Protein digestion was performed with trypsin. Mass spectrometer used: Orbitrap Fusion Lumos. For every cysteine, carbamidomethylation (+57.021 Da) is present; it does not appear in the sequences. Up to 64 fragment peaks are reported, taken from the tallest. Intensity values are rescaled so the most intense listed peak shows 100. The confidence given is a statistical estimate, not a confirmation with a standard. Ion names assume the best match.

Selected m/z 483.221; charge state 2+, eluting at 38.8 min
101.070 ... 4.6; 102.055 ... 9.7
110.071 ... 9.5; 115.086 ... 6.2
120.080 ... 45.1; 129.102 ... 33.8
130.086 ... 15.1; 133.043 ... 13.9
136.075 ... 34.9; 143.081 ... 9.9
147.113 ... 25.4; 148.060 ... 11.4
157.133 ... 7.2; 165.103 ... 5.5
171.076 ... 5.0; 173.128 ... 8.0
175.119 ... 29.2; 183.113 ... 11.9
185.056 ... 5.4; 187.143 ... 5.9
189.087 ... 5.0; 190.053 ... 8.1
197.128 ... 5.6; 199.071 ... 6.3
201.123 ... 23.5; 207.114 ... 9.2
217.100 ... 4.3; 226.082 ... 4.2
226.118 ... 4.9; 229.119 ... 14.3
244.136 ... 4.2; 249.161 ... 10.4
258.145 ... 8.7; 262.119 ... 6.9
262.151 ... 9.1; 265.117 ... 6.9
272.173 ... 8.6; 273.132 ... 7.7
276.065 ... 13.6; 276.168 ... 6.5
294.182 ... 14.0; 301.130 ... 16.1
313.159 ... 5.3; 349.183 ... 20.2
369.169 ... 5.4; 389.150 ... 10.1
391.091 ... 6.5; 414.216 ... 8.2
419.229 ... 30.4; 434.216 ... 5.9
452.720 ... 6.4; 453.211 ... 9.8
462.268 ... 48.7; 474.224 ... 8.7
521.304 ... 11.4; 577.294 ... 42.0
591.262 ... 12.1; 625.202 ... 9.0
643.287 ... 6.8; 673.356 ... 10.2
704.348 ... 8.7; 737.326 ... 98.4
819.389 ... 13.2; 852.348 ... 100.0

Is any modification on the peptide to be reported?
No, none.

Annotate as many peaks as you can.
imm C(cam) at 133.043, y1 at 175.119, a2 at 201.123, b2 at 229.119, y2 at 262.151, DC internal at 276.065, y3 at 349.183, y6^2 at 369.169, b3 at 389.150, DCD internal at 391.091, y4 at 462.268, y5 at 577.294, y6 at 737.326, y7 at 852.348

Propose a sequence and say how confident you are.
LDCDLSSR - 99%

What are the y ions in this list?
y1, y2, y3, y4, y5, y6 and y7.